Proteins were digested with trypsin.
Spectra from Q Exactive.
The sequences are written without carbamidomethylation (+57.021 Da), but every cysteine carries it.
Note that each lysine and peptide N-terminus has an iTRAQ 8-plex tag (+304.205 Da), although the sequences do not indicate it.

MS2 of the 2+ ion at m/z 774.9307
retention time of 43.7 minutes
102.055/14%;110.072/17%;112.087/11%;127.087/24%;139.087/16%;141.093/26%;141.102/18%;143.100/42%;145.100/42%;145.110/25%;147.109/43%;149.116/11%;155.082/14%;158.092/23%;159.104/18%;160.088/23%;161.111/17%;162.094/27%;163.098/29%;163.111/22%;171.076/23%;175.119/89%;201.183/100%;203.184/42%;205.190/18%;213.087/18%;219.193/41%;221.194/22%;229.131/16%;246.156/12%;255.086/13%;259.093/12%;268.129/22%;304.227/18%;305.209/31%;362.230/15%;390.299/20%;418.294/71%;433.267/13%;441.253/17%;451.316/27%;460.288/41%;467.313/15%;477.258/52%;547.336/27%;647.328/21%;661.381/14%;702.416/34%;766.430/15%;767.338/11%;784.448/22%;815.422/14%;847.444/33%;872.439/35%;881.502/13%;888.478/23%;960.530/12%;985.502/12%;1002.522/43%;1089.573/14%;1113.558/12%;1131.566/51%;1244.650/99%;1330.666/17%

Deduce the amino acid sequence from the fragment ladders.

Precursor record: m/z 774.9307 | charge 2+ | neutral mass 1547.847 Da.

y ions: C-terminus first, starting mass water plus a proton (19.018):
y1 175.119: +156.101 = R
y2 246.156: +71.037 = A
y4 460.288: +214.132 = perhaps L/I + T (order unknown)
y6 702.416: +242.128 = perhaps E + L/I (order unknown)
y(n) 888.478: +186.062 = perhaps W, or A + D, or E + G (order unknown)
y(n) 1002.522: +114.044 = N
y(n) 1131.566: +129.044 = E
Delta (MH+ - last y): 417.29 = L/I with the terminal +304.21

Start at 1.007 (a proton) and follow the b series from the N-terminus:
b1 418.294: +417.287 = L/I with the terminal +304.21
b2 547.336: +129.042 = E
b3 661.381: +114.045 = N
b(n) 847.444: +186.063 = perhaps W, or A + D, or E + G (order unknown)
b(n) 960.530: +113.086 = L/I
b(n) 1089.573: +129.043 = E

These steps get as far as LEN(186.063 Da)LE(214.132 Da)AR, leaving the gaps open. Mass does not tell L from I, so L stands for either.

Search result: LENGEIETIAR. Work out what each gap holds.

GE weighs 186.064, for the gap of 186.063.
TI weighs 214.132, for the gap of 214.132.
The peptide's calculated mass is 1547.846 Da.

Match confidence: near certain
Annotation:
| m/z | ion |
|---|---|
| 102.06 | immonium E |
| 112.09 | immonium R-NH3 |
| 158.09 | y(1)-NH3+ |
| 175.12 | y(1)+ |
| 229.13 | y(2)-NH3+ |
| 246.16 | y(2)+ |
| 390.30 | a(1)+ |
| 418.29 | b(1)+ |
| 460.29 | y(4)+ |
| 547.34 | b(2)+ |
| 661.38 | b(3)+ |
| 702.42 | y(6)+ |
| 847.44 | b(5)+ |
| 888.48 | y(8)+ |
| 960.53 | b(6)+ |
| 985.50 | y(9)-NH3+ |
| 1002.52 | y(9)+ |
| 1089.57 | b(7)+ |
| 1113.56 | y(10)-H2O+ |
| 1131.57 | y(10)+ |